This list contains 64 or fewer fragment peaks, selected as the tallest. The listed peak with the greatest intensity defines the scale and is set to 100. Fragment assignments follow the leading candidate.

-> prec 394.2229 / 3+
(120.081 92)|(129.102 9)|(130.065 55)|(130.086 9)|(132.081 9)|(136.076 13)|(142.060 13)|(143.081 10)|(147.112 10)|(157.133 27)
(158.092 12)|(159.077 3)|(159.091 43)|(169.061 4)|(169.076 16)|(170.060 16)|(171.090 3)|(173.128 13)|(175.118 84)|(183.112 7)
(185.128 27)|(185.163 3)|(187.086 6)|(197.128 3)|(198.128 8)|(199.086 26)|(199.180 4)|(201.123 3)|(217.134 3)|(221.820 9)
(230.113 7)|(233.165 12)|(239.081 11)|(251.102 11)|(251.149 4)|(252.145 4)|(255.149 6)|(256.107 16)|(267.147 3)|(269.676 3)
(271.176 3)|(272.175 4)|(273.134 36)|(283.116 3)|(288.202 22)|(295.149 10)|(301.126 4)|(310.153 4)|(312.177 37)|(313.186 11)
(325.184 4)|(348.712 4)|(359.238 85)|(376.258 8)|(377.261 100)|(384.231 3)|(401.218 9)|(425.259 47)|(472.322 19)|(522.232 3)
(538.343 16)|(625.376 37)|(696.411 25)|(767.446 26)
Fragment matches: 175.118 is y1 +R, 312.177 is y2 +H, 425.259 is y3 +L, 538.343 is y4 +L, 269.676 is y4²⁺, 625.376 is y5 +S, 696.411 is y6 +A, 348.712 is y6²⁺, 767.446 is y7 +A, 384.231 is y7²⁺, 301.126 is b2 +NW, 158.092 is y1-NH3, 295.149 is y2-NH3, 283.116 is b2-H2O, 273.134 is a2, 230.113 is internal AAS, 159.091 is imm. W
Proposed sequence: NWLAASLLHR
Conf.: high, 99%
Modifications: none
Error: -3.7 ppm
Protein: DNA replication ATP-dependent helicase/nuclease DNA2 (Dna2, Q6ZQJ5)
Protein positions: 360-369

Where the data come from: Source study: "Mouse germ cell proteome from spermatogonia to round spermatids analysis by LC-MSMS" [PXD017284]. Organism of origin: Mus musculus. Recorded for this sample: material: male germ cells; fraction: fraction 5. Digestion of the proteins employed trypsin. The instrument was Q Exactive HF, and the fragmentation method was HCD.